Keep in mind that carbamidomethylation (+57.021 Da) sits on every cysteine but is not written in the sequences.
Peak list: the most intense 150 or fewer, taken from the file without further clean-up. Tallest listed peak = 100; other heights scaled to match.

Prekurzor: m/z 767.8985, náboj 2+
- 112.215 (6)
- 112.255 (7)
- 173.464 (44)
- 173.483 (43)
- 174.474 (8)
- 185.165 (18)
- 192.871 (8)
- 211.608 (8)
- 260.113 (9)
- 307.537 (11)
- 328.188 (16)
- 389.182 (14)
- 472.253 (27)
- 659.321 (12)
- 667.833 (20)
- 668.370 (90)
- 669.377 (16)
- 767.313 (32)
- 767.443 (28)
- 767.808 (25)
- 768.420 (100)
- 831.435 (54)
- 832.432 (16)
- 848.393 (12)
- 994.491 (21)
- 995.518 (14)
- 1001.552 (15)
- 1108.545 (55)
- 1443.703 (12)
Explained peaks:
y6 668.37
y9 1108.55
y7 831.44
y4 472.25
y8 994.49
a2 185.17
b3 328.19
y7 13C 832.43
y6 13C 669.38
Proposed peptide: VIDVNYYPVPEAR, probability 99%
Modified residues: none
Error: -0.2 ppm
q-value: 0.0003
Protein: Ribonucleoside-diphosphate reductase (cdc22, B6K7F6)
Location: 489-501
Species: Schizosaccharomyces japonicus
Order taken from the database: V1-D3, P8-V9, P10-R13

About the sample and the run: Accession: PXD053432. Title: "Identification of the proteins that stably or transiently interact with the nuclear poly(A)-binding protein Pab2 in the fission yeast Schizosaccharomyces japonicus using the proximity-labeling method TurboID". In terms of species, the sample is from Schizosaccharomyces japonicus. Experimental condition: material: vegetative cells; genotype: Pab2-TurboID fusion; treatment: bait: Pab2-TurboID proximity labeling; extract: streptavidin enrichment of biotinylated proteins. Digestion protease: trypsin. Spectra were recorded on Orbitrap Fusion using HCD fragmentation.